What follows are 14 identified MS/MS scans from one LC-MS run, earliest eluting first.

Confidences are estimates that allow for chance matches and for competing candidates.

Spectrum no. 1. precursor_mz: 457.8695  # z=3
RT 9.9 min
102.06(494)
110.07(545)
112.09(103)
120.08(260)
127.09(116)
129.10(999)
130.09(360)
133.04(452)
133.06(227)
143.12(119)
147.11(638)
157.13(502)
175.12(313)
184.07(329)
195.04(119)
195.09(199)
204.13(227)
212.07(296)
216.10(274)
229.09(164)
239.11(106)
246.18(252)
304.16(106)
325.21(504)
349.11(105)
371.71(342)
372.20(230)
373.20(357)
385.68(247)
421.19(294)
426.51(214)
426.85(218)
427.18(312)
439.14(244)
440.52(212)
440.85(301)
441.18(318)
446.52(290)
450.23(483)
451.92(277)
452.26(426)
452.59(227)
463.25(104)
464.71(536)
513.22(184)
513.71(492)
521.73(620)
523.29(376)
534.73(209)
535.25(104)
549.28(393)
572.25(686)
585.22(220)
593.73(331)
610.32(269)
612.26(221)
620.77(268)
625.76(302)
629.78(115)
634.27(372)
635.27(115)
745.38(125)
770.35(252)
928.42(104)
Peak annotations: 147.11 (y1+ +K), 463.25 (y3+ +C(cam)R), 610.32 (y4+ +F), 770.35 (y5+ +C(cam)), 385.68 (y5++), 421.19 (y6++ +A), 928.42 (y7+ +S), 464.71 (y7++), 521.73 (y8++ +N), 572.25 (y9++ +T), 229.09 (b2+ +NN), 129.10 (y1-H2O+), 130.09 (y1-NH3+), 513.22 (y8-NH3++), 620.77 (y10-NH3++), 212.07 (b2-NH3+), 585.22 (b6-NH3+), 112.09 (immonium R-NH3), 120.08 (immonium F), 133.04 (immonium C(cam))
Candidate sequences:
- NNTNSAC(cam)FC(cam)RK [confident, 99%]
Neutral mass: 1370.587 Da

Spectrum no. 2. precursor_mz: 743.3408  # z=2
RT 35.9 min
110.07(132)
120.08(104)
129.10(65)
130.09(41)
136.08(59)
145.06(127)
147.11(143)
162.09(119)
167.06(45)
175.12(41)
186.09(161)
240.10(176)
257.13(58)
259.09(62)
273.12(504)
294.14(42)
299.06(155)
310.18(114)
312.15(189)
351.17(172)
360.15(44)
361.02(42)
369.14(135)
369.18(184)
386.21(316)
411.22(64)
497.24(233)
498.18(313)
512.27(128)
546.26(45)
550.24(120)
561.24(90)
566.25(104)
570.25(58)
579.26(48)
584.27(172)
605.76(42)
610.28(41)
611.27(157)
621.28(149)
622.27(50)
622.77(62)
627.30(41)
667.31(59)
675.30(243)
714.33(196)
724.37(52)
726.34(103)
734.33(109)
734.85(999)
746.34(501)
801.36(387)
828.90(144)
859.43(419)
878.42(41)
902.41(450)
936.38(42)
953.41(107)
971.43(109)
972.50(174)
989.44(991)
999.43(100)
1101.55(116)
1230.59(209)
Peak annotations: 147.11 (y1+ +K), 310.18 (y2+ +Y), 411.22 (y3+ +T), 512.27 (y4+ +T), 627.30 (y5+ +D), 714.33 (y6+ +S), 801.36 (y7+ +S), 902.41 (y8+ +T), 989.44 (y9+ +S), 312.15 (b3+ +(pyro)-QLS), 369.18 (b4+ +G), 497.24 (b5+ +Q), 584.27 (b6+ +S), 129.10 (y1-H2O+), 130.09 (y1-NH3+), 610.28 (y5-NH3+), 971.43 (y9-H2O+), 550.24 (y10-H2O++), 579.26 (y11-NH3++), 622.27 (y12-H2O++), 622.77 (y12-NH3++), 294.14 (b3-H2O+), 351.17 (b4-H2O+), 566.25 (b6-H2O+), 667.31 (b7-H2O+), 734.33 (precursor-H2O++), 145.06 (int(SG)), 186.09 (int(GQ)), 273.12 (int(SGQ)), 360.15 (int(SGQS)), 386.21 (int(LSGQ)), 136.08 (immonium Y)
Candidate sequences:
- (pyro)-QLSGQSTSSDTTYK [confident, 99%]
Neutral mass: 1484.667 Da

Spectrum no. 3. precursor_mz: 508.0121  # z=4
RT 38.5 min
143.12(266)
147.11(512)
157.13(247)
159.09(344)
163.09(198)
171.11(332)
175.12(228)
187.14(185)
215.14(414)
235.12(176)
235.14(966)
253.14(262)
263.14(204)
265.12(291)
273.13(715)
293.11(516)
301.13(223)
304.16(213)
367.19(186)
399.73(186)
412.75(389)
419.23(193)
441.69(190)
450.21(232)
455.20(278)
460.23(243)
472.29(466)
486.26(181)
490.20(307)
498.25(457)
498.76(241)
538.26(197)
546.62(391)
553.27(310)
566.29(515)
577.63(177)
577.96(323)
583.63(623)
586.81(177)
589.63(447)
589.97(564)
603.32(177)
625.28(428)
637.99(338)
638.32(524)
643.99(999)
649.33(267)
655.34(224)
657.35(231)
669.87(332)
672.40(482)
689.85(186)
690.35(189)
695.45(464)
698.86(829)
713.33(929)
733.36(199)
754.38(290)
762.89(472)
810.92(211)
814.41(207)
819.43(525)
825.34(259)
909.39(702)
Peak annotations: 147.11 (y1+ +K), 586.81 (y10++), 655.34 (y11++ +H), 698.86 (y12++ +S), 762.89 (y13++ +Q), 819.43 (y14++ +L), 546.62 (y14+++), 589.63 (y15+++ +E), 643.99 (y16+++ +Y), 263.14 (b2+ +VY), 689.85 (y12-H2O++), 690.35 (y12-NH3++), 754.38 (y13-NH3++), 810.92 (y14-NH3++), 235.14 (a2+), 589.97 (y15+++ iso1)
Candidate sequences:
- VYELQSHDRLQVYGGHK [confident, 99%]
Neutral mass: 2028.019 Da

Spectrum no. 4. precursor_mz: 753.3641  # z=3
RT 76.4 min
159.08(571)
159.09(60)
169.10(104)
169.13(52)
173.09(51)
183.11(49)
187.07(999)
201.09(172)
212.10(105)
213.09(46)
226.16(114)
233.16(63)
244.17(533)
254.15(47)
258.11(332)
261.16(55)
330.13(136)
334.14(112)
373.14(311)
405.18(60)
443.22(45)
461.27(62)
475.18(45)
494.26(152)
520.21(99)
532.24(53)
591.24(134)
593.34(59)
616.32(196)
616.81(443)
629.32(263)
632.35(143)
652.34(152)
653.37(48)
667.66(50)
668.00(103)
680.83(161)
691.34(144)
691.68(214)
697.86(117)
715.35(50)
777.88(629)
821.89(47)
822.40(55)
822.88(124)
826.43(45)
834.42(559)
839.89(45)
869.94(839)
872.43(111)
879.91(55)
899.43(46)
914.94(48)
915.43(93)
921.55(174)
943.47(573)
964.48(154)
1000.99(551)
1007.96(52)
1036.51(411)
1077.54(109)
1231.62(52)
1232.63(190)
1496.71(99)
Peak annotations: 244.17 (y2+ +PK), 632.35 (y11++), 697.86 (y12++ +M), 777.88 (y13++ +C(cam)), 834.42 (y14++ +I), 869.94 (y15++ +A), 943.47 (y16++ +F), 1000.99 (y17++ +D), 667.66 (y17+++), 1036.51 (y18++ +A), 691.34 (y18+++), 187.07 (b2+ +DA), 258.11 (b3+ +A), 373.14 (b4+ +D), 520.21 (b5+ +F), 591.24 (b6+ +A), 1007.96 (b18++), 226.16 (y2-H2O+), 159.08 (a2+), 334.14 (int(ADF)), 405.18 (int(AADF)), 668.00 (y17+++ iso1), 691.68 (y18+++ iso1)
Candidate sequences:
- DAADFAIC(cam)MHAGRLDEQLPK [fairly confident, 90%]
Neutral mass: 2257.070 Da

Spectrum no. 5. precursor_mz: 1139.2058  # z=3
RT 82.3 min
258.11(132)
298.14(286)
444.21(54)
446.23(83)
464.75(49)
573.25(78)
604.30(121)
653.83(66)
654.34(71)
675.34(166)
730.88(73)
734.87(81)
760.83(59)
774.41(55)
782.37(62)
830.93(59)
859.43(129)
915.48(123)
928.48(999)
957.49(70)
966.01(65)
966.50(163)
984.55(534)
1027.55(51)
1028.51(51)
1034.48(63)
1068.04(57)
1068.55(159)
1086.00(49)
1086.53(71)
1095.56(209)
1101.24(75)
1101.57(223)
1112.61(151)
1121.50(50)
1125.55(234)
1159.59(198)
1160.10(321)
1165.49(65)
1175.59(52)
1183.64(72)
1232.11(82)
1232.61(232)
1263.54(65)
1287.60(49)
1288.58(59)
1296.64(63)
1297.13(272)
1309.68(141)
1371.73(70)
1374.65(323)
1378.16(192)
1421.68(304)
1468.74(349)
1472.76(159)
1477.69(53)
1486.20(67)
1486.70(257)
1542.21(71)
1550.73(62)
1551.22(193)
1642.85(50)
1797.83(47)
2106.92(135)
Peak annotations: 446.23 (y5+), 774.41 (y8+ +TQV), 928.48 (y10+ +PG), 464.75 (y10++), 1027.55 (y11+ +V), 1468.74 (y15+), 734.87 (y15++), 1068.04 (y21++), 1125.55 (y22++ +D), 1232.11 (y24++ +NV), 1296.64 (y25++ +E), 1378.16 (y26++ +Y), 1421.68 (y27++ +S), 1486.20 (y28++ +E), 444.21 (b4+), 573.25 (b5+ +E), 1165.49 (b10+), 1477.69 (y28-NH3++), 298.14 (b3-H2O+), 1121.50 (b20-NH3++), 1068.55 (y21++ iso1), 1232.61 (y24++ iso1), 1486.70 (y28++ iso1)
Candidate sequences:
- DTVQESYENVDSLESHIPSQEVPGTQVGQGGK isolated at M+1 [fairly confident, 90%]
Neutral mass: 3414.596 Da (M+1 peak)

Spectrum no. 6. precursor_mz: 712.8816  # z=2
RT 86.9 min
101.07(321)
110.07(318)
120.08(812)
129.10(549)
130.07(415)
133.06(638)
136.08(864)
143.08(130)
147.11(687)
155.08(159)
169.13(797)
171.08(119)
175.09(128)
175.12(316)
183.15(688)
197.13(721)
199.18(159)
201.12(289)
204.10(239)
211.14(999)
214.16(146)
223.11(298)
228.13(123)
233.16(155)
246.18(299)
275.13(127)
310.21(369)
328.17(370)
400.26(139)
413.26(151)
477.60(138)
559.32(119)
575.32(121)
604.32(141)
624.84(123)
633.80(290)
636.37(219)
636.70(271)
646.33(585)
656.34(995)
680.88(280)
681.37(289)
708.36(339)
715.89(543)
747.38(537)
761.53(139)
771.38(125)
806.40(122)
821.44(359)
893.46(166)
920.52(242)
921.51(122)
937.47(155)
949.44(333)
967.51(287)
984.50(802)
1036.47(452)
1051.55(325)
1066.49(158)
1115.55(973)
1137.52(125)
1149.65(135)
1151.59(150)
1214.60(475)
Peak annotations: 147.11 (y1+ +K), 246.18 (y2+ +V), 708.36 (y6+), 821.44 (y7+ +L), 984.50 (y8+ +Y), 1115.55 (y9+ +M), 1214.60 (y10+ +V), 656.34 (y11++ +P), 211.14 (b2+ +LP), 310.21 (b3+ +V), 604.32 (b5+ +MY), 1066.49 (b9+), 129.10 (y1-H2O+), 1051.55 (y9-CH4SO+), 183.15 (a2+), 680.88 (precursor-CH4SO++), 328.17 (int(PVM)), 136.08 (immonium Y)
Candidate sequences:
- LPVMYLM(ox)DSIVK [confident, 99%]
Neutral mass: 1423.749 Da

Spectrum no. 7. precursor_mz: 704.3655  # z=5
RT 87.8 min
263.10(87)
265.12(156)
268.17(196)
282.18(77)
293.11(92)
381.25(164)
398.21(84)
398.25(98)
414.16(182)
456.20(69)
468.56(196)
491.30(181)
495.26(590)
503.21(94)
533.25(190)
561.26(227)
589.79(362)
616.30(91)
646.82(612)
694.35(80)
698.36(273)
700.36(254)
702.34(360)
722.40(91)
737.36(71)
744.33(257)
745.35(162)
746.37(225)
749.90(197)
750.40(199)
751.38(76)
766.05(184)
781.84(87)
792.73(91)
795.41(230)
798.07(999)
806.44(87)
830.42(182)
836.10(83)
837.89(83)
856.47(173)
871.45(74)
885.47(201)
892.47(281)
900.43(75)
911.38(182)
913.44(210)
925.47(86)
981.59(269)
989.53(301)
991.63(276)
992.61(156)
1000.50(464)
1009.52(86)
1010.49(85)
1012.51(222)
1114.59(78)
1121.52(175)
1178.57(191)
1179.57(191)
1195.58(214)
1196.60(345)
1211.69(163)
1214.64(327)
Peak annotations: 698.36 (y6+), 795.41 (y7+ +P), 398.21 (y7++), 892.47 (y8+ +P), 989.53 (y9+ +P), 495.26 (y9++), 1214.64 (y11+ +PQ), 1196.60 (y22++), 798.07 (y22+++), 745.35 (b6+), 913.44 (b8+ +PA), 1012.51 (b9+ +V), 268.17 (int(PAV)), 282.18 (int(LPA)), 381.25 (int(LPAV)), 414.16 (int(SYY))
Candidate sequences:
- AFSYYLPAVLPPQAPQDGHHLPQPPPPPYGHK isolated at M+1 [fairly confident, 90%]
Neutral mass: 3516.791 Da (M+1 peak)

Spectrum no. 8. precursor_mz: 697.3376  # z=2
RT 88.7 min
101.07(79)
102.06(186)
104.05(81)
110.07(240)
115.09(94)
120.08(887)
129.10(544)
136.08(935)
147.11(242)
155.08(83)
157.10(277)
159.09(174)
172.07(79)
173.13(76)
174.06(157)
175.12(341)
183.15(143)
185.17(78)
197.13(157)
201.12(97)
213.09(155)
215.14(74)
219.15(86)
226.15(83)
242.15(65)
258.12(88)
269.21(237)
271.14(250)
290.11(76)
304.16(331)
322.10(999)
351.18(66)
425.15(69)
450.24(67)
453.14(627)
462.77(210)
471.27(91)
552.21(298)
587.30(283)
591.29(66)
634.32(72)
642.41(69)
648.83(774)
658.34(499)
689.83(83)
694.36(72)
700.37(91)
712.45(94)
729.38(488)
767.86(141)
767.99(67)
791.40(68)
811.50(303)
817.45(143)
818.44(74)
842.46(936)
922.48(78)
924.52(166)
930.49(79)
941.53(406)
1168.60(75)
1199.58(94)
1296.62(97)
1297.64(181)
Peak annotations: 175.12 (y1+ +R), 450.24 (y3+ +FQ), 587.30 (y4+ +H), 658.34 (y5+ +A), 729.38 (y6+ +A), 842.46 (y7+ +L), 941.53 (y8+ +V), 471.27 (y8++), 322.10 (b2+ +(carb)-DY), 453.14 (b3+ +M), 552.21 (b4+ +V), 425.15 (a3+), 101.07 (immonium Q), 104.05 (immonium M), 110.07 (immonium H), 120.08 (immonium F), 136.08 (immonium Y)
Candidate sequences:
- (carb)-DYMVLAAHFQR [confident, 99%]
Neutral mass: 1392.661 Da

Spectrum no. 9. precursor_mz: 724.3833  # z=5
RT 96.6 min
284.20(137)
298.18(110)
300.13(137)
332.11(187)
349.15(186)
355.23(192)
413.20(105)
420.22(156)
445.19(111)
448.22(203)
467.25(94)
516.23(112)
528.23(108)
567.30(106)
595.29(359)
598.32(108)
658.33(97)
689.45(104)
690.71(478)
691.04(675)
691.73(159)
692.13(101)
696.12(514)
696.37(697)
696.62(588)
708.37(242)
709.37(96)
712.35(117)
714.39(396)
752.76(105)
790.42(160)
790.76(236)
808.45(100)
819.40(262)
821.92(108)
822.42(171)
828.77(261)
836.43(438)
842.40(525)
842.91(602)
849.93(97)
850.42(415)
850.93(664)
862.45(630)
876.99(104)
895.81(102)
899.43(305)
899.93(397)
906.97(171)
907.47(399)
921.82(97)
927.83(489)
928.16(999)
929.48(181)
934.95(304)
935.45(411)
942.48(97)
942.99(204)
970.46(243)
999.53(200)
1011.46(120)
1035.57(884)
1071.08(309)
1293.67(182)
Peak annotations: 689.45 (y6+), 876.99 (y15++), 1035.57 (y18++ +PGY), 690.71 (y18+++), 1071.08 (y19++ +A), 714.39 (y19+++), 790.42 (y21+++ +DI), 828.77 (y22+++ +D), 927.83 (y25+++ +PVT), 349.15 (b3+ +YAN), 448.22 (b4+ +V), 595.29 (b5+ +F), 708.37 (b6+ +L), 836.43 (b7+ +Q), 862.45 (b23+++), 819.40 (b7-NH3+), 420.22 (a4+), 567.30 (a5+), 298.18 (int(PVT)), 332.11 (int(TDD)), 413.20 (int(PVTD)), 445.19 (int(TDDI)), 528.23 (int(PVTDD)), 691.04 (y18+++ iso1), 928.16 (y25+++ iso1)
Candidate sequences:
- YANVFLQPVTDDIAPGYHSIVQRPMDLSTIKK isolated at M+1 [fairly confident, 90%]
Neutral mass: 3616.880 Da (M+1 peak)

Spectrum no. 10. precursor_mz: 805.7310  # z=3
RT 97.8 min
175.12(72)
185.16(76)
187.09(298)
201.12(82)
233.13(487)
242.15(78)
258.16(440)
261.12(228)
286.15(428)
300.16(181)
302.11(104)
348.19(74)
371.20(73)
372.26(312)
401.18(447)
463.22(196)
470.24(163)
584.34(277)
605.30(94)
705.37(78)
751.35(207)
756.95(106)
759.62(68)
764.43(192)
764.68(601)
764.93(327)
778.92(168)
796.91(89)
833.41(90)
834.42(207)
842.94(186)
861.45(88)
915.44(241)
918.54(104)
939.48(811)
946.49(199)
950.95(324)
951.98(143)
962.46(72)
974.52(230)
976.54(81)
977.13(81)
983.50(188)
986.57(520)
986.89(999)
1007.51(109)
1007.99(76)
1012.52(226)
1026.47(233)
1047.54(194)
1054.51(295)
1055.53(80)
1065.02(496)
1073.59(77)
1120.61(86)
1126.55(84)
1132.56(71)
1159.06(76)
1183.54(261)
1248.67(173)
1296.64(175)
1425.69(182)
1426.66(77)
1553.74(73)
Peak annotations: 372.26 (y3+ +PKK), 584.34 (y5+ +PD), 939.48 (y8+ +PEE), 470.24 (y8++), 1054.51 (y9+ +D), 1183.54 (y10+ +E), 1296.64 (y11+ +I), 1425.69 (y12+ +E), 1553.74 (y13+ +Q), 915.44 (y15++ +YL), 950.95 (y16++ +A), 1007.51 (y17++ +I), 1065.02 (y18++ +D), 286.15 (b2+ +VW), 401.18 (b3+ +D), 861.45 (b7+), 348.19 (y6-H2O++), 258.16 (a2+), 300.16 (int(DIA)), 463.22 (int(DIAY))
Candidate sequences:
- VWDIAYLQEIEDPEEPDPKK isolated at M+1 [fairly confident, 90%]
Neutral mass: 2414.171 Da (M+1 peak)

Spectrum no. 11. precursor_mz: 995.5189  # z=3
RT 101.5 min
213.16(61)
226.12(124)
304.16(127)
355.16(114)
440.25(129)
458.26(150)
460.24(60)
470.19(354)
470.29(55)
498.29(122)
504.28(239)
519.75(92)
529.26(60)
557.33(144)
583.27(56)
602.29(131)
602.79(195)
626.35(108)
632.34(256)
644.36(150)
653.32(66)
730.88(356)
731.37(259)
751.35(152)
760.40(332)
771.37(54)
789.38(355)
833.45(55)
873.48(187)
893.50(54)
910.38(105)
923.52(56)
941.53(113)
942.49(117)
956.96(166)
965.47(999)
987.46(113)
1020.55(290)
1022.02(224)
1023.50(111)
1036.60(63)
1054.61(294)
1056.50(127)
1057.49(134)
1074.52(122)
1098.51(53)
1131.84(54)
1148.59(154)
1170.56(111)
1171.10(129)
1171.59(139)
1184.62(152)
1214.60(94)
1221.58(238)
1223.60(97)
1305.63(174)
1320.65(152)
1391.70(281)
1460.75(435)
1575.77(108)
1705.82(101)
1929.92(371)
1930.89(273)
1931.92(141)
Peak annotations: 304.16 (y2+ +ER), 504.28 (y4+ +SL), 632.34 (y5+ +Q), 760.40 (y6+ +Q), 873.48 (y7+ +L), 1020.55 (y8+ +F), 1460.75 (y12+), 730.88 (y12++), 1575.77 (y13+ +D), 1929.92 (y16+ +PQE), 965.47 (y16++), 1022.02 (y17++ +I), 213.16 (b2+ +LV), 458.26 (b5+ +SSA), 557.33 (b6+ +V), 644.36 (b7+ +S), 941.53 (b10+ +PSI), 1054.61 (b11+ +I), 956.96 (y16-NH3++), 440.25 (b5-H2O+), 626.35 (b7-H2O+), 923.52 (b10-H2O+), 1036.60 (b11-H2O+), 226.12 (int(PQ)), 355.16 (int(PQE)), 470.19 (int(PQED))
Candidate sequences:
- LVSSAVSPSIIPQEDPSQQFLQQSLER isolated at M+1 [fairly confident, 90%]
Neutral mass: 2983.535 Da (M+1 peak)

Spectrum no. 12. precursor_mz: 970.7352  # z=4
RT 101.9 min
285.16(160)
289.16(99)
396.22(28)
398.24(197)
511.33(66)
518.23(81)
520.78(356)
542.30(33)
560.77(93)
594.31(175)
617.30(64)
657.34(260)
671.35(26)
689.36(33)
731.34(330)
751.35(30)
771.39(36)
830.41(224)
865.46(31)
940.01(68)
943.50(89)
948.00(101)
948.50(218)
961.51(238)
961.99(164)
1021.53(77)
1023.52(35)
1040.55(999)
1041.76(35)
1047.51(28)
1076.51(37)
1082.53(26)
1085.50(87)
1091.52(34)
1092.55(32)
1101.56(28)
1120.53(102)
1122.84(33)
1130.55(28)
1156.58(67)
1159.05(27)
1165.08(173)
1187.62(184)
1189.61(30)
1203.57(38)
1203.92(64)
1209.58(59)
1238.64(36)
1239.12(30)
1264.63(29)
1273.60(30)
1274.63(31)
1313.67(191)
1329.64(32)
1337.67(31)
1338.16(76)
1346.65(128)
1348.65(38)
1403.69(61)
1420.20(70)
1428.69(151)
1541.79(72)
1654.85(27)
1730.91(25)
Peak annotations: 289.16 (y2+ +NR), 518.23 (y4+ +ND), 617.30 (y5+ +V), 731.34 (y6+ +N), 830.41 (y7+ +V), 943.50 (y8+ +L), 1040.55 (y9+ +P), 520.78 (y9++), 1187.62 (y10+ +F), 594.31 (y10++), 1403.69 (y12+ +SE), 542.30 (b6+), 689.36 (b7+ +F), 865.46 (b17++), 1021.53 (b21++), 1165.08 (b24++ +SAE), 1420.20 (b28++), 1023.52 (y9-NH3+), 396.22 (b5-H2O+), 671.35 (b7-H2O+), 1329.64 (b14-NH3+), 961.99 (b20-H2O++), 1156.58 (b24-NH3++), 1337.67 (b27-H2O++), 1338.16 (b27-NH3++), 285.16 (int(GQV))
Candidate sequences:
- AGIATQFSTANGQVNLRGPGTSAEFSEFPLVNVNDNR isolated at M+1 [fairly confident, 90%]
Neutral mass: 3878.912 Da (M+1 peak)

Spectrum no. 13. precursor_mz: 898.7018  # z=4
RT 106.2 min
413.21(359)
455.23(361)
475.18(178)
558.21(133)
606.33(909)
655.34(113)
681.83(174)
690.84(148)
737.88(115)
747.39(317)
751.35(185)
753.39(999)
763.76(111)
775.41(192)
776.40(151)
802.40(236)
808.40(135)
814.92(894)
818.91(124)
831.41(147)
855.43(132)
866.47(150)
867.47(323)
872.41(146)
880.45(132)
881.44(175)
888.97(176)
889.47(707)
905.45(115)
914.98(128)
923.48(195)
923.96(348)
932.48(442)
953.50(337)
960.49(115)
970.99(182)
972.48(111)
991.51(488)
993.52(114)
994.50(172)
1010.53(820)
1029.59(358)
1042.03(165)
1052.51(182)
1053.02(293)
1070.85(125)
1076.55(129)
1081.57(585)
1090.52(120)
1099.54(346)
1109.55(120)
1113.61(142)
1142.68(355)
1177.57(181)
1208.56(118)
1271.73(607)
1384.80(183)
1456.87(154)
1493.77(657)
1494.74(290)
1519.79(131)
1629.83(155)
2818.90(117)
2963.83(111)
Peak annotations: 606.33 (y5+), 753.39 (y6+ +F), 866.47 (y7+ +L), 953.50 (y8+ +S), 1010.53 (y9+ +G), 1081.57 (y10+ +A), 888.97 (b16++), 932.48 (b17++ +S), 855.43 (y16-H2O++), 737.88 (b14-NH3++), 880.45 (b16-NH3++), 923.48 (b17-H2O++), 923.96 (b17-NH3++), 972.48 (b18-NH3++), 475.18 (int(PDFD)), 867.47 (y7+ iso1), 889.47 (b16++ iso1)
Candidate sequences:
- QVPSKPIDHSTITSWVSPDFDTAAGSLFPAYQK isolated at M+1 [fairly confident, 90%]
Neutral mass: 3590.778 Da (M+1 peak)

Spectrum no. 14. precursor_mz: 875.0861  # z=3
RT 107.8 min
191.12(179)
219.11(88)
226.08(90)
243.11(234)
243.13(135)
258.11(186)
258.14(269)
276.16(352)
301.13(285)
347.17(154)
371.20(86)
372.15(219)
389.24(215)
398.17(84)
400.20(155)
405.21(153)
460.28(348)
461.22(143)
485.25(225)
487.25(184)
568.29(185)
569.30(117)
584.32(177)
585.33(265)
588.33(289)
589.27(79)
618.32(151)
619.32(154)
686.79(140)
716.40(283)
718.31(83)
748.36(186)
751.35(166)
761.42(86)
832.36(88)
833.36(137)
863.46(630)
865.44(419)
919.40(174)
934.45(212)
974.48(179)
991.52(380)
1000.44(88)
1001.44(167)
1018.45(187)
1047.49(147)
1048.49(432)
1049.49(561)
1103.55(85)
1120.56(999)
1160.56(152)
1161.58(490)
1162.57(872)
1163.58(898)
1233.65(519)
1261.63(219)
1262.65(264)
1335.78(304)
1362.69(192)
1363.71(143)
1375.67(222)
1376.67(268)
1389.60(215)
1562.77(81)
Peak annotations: 276.16 (y2+ +EK), 389.24 (y3+ +I), 460.28 (y4+ +A), 588.33 (y5+ +Q), 716.40 (y6+ +Q), 863.46 (y7+ +F), 991.52 (y8+ +Q), 1120.56 (y9+ +E), 1233.65 (y10+ +I), 1362.69 (y11+ +E), 219.11 (b2+ +AF), 347.17 (b3+ +Q), 461.22 (b4+ +N), 589.27 (b5+ +Q), 718.31 (b6+ +E), 832.36 (b7+ +N), 919.40 (b8+ +S), 1018.45 (b9+ +V), 1389.60 (b12+ +NQE), 258.14 (y2-H2O+), 487.25 (y8-H2O++), 1103.55 (y9-NH3+), 1000.44 (b9-H2O+), 1001.44 (b9-NH3+), 191.12 (a2+), 243.11 (int(QN)), 243.13 (int(EI)), 258.11 (int(QE)), 372.15 (int(NQE)), 833.36 (b7+ iso1)
Candidate sequences:
- AFQNQENSVNQEIEQFQQAIEK isolated at M+1 [fairly confident, 90%]
Neutral mass: 2622.236 Da (M+1 peak)

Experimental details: The sample was taken from Homo sapiens. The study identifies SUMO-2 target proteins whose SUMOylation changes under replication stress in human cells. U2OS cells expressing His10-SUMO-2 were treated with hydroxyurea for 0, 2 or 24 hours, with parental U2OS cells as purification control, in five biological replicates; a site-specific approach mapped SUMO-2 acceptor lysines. Recorded for this sample: strain: U2OS; treatment: hydroxyurea; time: 24 h; extract: His10-SUMO-2 conjugate purification (denaturing). The proteins were cleaved with trypsin. Fragmentation by HCD.